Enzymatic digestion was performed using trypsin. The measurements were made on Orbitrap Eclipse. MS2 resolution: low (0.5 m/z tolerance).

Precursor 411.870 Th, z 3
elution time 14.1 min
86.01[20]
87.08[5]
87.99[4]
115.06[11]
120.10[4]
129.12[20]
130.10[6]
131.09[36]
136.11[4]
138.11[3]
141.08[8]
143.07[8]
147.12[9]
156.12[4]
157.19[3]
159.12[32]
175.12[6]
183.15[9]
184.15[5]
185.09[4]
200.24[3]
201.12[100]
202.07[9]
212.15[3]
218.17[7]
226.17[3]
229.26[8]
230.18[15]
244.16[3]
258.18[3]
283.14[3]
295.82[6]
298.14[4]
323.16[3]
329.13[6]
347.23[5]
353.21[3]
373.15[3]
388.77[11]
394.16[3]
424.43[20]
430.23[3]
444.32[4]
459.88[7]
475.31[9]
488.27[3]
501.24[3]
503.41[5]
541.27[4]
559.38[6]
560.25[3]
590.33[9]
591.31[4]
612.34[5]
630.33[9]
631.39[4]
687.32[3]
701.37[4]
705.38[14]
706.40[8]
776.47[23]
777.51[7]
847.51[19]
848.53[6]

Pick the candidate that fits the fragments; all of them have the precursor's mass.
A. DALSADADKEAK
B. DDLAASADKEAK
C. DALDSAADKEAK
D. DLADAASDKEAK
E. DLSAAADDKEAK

Option: E; peptide: DLSAAADDKEAK. Tally of matched b and y ions: 12 for A, 8 for B, 8 for C, 10 for D and 17 for E.

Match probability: 0.99
Peak annotations:
147.12: y1
218.17: y2
347.23: y3
475.31: y4
590.33: y5
705.38: y6
353.21: y6^2
776.47: y7
388.77: y7^2
847.51: y8
424.43: y8^2
459.88: y9^2
503.41: y10^2
115.06: b2^2
444.32: b9^2
129.12: y1-H2O
298.14: b3-H2O
201.12: a2
86.01: immonium L/I
591.31: y5 M+1
706.40: y6 M+1
777.51: y7 M+1
848.53: y8 M+1